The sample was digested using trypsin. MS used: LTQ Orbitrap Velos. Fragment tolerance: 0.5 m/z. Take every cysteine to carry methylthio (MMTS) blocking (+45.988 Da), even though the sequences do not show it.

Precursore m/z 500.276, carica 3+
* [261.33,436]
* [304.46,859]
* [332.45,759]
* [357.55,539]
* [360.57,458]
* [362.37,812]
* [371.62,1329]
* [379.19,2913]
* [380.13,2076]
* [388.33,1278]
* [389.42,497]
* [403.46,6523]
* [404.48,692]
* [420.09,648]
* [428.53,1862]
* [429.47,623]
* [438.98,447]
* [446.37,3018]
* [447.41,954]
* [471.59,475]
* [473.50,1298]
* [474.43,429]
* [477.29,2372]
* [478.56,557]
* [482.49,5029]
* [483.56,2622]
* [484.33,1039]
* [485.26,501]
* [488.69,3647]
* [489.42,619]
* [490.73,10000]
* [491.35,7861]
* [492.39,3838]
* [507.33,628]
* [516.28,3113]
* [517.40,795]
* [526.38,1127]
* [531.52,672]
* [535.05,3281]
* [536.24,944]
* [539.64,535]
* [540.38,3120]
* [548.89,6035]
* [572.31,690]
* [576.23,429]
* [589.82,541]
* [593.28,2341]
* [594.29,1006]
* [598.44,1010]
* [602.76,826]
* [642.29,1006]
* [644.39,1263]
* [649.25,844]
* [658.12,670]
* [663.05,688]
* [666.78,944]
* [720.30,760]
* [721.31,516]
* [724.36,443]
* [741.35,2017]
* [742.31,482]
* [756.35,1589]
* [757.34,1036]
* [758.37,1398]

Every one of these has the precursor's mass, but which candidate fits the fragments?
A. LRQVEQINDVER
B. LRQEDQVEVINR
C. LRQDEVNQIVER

LRQDEVNQIVER, option C. b and y ions that find a matching peak: 6 for A, 4 for B and 15 for C.

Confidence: 0.90
Fragment annotation: y4 (516.28); y4 isotope (517.40); b9 2+ (548.89); b10 2+ (598.44); b5 (642.29); y5 (644.39); b6-NH3 (724.36); b6 (741.35); b6 isotope (742.31); y6 (758.37)